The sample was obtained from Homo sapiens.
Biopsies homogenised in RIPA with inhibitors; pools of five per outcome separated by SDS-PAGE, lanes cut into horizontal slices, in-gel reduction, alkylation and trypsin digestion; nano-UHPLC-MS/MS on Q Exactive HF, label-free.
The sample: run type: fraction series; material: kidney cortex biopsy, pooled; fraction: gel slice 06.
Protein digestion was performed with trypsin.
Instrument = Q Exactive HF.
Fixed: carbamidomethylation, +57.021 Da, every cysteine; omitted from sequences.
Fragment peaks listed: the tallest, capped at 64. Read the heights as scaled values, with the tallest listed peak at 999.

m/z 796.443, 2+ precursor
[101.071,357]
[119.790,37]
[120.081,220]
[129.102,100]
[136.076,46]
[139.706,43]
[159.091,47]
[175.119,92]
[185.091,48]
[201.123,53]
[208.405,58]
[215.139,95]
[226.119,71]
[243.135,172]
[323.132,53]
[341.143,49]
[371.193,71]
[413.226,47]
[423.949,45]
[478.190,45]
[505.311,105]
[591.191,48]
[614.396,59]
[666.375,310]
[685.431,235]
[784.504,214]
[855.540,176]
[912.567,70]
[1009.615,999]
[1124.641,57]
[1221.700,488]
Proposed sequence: LEQPDPGAVAAAAILR (0.99)
PTMs: none
Monoisotopic mass: 1590.8730 Da
Share of listed intensity explained: 80%
Bond coverage: 10 of 15
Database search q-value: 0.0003
Observed mass: 1590.871 Da
Labelled peaks: Imm-Q (101.071), y(1) (175.119), a(2) (215.139), QP internal (226.119), b(2) (243.135), QPD internal (341.143), b(3) (371.193), y(11)^2 (505.311), y(6) (614.396), y(14)-H2O^2 (666.375), y(7) (685.431), y(8) (784.504), y(9) (855.540), y(10) (912.567), y(11) (1009.615), y(12) (1124.641), y(13) (1221.700)